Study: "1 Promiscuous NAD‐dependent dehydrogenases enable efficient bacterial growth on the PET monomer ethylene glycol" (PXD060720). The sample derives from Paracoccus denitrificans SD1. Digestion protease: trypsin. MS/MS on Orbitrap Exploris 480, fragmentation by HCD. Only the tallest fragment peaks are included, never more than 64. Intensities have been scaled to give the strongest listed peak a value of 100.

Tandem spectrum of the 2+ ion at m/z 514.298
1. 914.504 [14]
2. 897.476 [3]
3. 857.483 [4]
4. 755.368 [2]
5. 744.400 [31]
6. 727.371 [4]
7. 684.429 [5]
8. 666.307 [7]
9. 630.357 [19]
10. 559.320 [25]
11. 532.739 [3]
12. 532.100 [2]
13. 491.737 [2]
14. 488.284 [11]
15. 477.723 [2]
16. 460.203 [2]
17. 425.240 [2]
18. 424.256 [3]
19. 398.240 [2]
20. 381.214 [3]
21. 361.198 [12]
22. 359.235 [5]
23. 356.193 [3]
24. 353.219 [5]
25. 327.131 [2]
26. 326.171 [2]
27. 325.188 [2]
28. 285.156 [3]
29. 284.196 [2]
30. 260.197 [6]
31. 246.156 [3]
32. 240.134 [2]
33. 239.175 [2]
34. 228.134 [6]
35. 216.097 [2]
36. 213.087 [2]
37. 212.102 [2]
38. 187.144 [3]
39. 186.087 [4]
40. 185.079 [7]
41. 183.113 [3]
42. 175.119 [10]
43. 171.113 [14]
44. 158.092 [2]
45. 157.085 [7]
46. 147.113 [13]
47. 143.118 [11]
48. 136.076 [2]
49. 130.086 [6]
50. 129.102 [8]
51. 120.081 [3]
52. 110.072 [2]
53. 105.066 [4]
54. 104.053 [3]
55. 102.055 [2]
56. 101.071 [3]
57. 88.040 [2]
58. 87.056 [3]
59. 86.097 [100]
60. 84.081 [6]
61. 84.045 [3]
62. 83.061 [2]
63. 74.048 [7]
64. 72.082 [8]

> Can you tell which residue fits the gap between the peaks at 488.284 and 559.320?
The distance between the peaks is 71.036, which fits the residue mass of alanine (A), 71.037.

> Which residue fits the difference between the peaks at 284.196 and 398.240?
The peaks are 114.044 apart, matching asparagine (N) with residue mass 114.043.

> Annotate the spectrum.
86.097,imm. L/I
744.400,y7
559.320,y5
630.357,y6
914.504,y9
171.113,b2
143.118,a2
488.284,y4
175.119,y1
228.134,internal LN
857.483,y8
727.371,y7-17
186.087,internal NA
897.476,y9-17
285.156,internal GLN
246.156,y2
84.045,imm. E-18
87.056,imm. N
356.193,internal GLNA
381.214,b4-17
102.055,imm. E
284.196,b3
398.240,b4
158.092,y1-17

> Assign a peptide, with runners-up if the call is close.
LGLNAAELAR
Estimated confidence: 0.99

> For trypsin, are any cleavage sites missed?
Count: 0.